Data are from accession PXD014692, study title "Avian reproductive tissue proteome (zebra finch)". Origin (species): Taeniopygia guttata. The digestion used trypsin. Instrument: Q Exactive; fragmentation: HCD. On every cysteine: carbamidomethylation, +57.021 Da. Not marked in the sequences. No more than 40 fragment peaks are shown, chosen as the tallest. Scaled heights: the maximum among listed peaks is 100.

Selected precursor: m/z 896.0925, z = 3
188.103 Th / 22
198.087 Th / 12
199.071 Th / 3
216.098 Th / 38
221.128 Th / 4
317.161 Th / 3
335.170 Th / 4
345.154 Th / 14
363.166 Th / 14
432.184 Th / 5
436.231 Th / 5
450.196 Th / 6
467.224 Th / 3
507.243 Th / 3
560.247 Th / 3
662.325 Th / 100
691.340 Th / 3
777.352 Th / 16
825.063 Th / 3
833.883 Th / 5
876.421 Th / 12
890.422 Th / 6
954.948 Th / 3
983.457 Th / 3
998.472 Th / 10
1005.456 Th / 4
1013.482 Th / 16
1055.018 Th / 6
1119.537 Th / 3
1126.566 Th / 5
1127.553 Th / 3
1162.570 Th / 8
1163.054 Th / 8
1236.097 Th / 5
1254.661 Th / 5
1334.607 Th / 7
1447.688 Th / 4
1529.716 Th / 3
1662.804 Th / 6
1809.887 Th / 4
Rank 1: NTFSQLSELHCDKLHVDPENFR
How sure: 99%
Close rivals: none
Precursor error: -1.8 ppm
Neutral mass: 2685.256 Da
Residues whose order the peaks leave open: N1-T2, C11-D12, P18-E19, N20-R22
Interpreted peaks:
662.325 y5
216.098 b2
188.103 a2
777.352 y6
1013.482 y8
345.154 b3-H2O
363.166 b3
876.421 y7
198.087 b2-H2O
998.472 y16(2+)
1162.570 y19(2+)
450.196 b4
890.422 y14(2+)
1055.018 y17(2+)
432.184 b4-H2O
436.231 y3
1236.097 y20(2+)
1126.566 y9
1254.661 y10
833.883 y13(2+)
335.170 a3
199.071 b2-NH3
467.224 int. SELH
1529.716 y12
954.948 y15(2+)
507.243 y8(2+)
691.340 b6
560.247 b5-H2O